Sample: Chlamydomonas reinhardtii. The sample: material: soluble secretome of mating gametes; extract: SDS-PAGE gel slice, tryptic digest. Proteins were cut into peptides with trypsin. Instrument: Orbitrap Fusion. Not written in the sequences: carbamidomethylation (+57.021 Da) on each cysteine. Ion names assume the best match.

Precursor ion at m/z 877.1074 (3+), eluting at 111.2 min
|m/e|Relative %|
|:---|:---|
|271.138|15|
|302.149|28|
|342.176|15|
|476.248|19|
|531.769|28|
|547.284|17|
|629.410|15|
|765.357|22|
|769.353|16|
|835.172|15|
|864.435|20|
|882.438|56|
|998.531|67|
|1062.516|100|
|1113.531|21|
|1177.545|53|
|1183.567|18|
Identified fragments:
476.248 → y(5)+
547.284 → y(6)+ +A
765.357 → y(8)+ +M[Oxidation]A
1062.516 → y(11)+ +PSI
531.769 → y(11)++
1177.545 → y(12)+ +D
271.138 → b(4)+
342.176 → b(5)+ +A
769.353 → b(11)+
882.438 → b(12)+ +L
1183.567 → b(15)+ +PFG
864.435 → b(12)-H2O+
302.149 → int PFG
Peptide: AGAAAAGGGQGLPFGLGVDPSIM[Oxidation]AAGGSQK, probability 90%
PTMs: oxidation on M23
Molecular formula: C112H181N33O38S
Theoretical neutral mass: 2628.2966 Da
Mass error: +1.4 ppm
Intensity explained: 78%
Bond coverage: 10 of 29
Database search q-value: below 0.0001
From protein: Uncharacterized protein (CHLRE_06g288800v5, A0A2K3DQ54)
Residues: 196-225
Measured neutral mass: 2628.300 Da